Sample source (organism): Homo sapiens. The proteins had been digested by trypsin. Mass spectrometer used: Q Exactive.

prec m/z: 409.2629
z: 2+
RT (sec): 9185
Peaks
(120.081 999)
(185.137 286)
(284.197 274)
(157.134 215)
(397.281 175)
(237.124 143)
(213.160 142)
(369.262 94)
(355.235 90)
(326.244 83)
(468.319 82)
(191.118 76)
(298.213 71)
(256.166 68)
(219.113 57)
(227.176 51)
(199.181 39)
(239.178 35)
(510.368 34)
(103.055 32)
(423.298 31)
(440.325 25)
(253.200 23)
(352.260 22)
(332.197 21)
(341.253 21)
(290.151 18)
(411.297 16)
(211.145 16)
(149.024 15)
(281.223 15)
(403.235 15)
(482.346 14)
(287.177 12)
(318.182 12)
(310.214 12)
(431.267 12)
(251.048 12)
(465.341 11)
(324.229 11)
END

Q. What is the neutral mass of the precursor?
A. It comes to 816.511 Da, via (m/z − 1.00728) × 2.

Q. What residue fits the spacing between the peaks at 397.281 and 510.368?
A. The distance between the peaks is 113.087, which fits the residue mass of leucine or isoleucine (L/I), 113.084.

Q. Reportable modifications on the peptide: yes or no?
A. No, none.

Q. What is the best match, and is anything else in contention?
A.
  ALVLIAFA (confidence 95%)

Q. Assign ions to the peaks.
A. 237.12 y2, 284.20 b3, 397.28 b4, 510.37 b5, 219.11 y2-H2O, 290.15 y3-H2O, 403.24 y4-H2O, 157.13 a2, 199.18 int LI-CO, 213.16 int LV, 227.18 int LI, 298.21 int LIA, 326.24 int LVL, 332.20 int IAF, 120.08 immonium F

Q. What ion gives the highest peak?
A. You are looking at immonium F at m/z 120.081, which corresponds to the immonium ion of phenylalanine.